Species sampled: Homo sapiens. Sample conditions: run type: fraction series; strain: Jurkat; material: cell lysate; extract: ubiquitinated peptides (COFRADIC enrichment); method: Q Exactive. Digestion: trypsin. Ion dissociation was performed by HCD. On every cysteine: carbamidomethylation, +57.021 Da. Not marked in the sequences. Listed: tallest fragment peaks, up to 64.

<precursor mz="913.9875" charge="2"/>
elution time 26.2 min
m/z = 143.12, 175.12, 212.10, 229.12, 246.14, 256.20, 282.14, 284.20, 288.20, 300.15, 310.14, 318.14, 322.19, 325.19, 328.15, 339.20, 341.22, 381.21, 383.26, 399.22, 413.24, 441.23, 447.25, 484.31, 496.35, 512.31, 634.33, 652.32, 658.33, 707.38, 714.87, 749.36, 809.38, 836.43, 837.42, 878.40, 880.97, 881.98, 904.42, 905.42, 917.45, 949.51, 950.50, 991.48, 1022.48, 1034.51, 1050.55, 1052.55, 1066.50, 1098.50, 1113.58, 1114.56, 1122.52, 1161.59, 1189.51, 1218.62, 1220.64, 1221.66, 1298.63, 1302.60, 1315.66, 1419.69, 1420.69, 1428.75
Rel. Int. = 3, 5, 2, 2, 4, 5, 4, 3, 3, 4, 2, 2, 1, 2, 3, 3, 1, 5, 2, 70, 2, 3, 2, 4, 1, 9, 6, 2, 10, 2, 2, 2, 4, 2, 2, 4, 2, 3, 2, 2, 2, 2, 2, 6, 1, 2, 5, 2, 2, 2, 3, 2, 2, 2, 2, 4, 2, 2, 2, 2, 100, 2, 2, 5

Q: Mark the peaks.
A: y_12 at 1315.66; b_3 at 399.22; y_12 2+ at 658.33; b_4 at 512.31; y_5 at 634.33; y_8 at 991.48; y_13 at 1428.75; b_3-H2O at 381.21; y_1 at 175.12; y_7 at 878.40; y_11 at 1218.62; a_4 at 484.31; y_2 at 288.20; int GII at 284.20; y_10 at 1161.59; y_6 at 749.36; int GIIE at 413.24; y_13 2+ at 714.87; int IPGG at 325.19; y_12-NH3 at 1298.63; int PGG at 212.10; int GGII at 341.22

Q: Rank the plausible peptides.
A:
1. [Acetyl]-VEKIPGGIIEDSCVLR, probability 90%
2. VEK[Acetyl]IPGGIIEDSCVLR, probability 5%
The peaks do not settle the modification site.